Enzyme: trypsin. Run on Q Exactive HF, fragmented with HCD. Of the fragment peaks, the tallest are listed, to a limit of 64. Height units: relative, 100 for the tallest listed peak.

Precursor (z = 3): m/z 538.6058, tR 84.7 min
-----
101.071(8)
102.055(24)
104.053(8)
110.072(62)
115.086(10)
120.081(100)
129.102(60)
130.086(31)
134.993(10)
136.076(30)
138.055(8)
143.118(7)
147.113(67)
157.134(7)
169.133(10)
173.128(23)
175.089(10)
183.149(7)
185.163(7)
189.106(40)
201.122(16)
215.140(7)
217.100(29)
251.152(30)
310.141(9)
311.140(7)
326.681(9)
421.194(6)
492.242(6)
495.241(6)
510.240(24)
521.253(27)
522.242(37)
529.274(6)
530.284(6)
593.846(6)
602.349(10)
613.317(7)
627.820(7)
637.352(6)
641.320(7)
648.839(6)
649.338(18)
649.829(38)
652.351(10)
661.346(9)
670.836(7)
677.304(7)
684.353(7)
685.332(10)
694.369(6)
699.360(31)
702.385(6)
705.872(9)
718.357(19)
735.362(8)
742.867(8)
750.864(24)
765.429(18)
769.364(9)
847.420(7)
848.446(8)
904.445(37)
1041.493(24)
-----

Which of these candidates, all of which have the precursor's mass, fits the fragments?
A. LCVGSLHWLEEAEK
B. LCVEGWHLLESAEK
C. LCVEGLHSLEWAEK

Answer: A

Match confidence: 0.99
Peak annotations:
* 102.055 = imm. E
* 110.072 = imm. H
* 129.102 = y1-H2O+
* 130.086 = y1-NH3+
* 147.113 = y1+
* 189.106 = a2+
* 217.100 = b2+
* 521.253 = y8++
* 641.320 = y11-NH3++
* 649.829 = y11++
* 699.360 = y12++
* 718.357 = y6+
* 750.864 = y13++
* 904.445 = y7+
* 1041.493 = y8+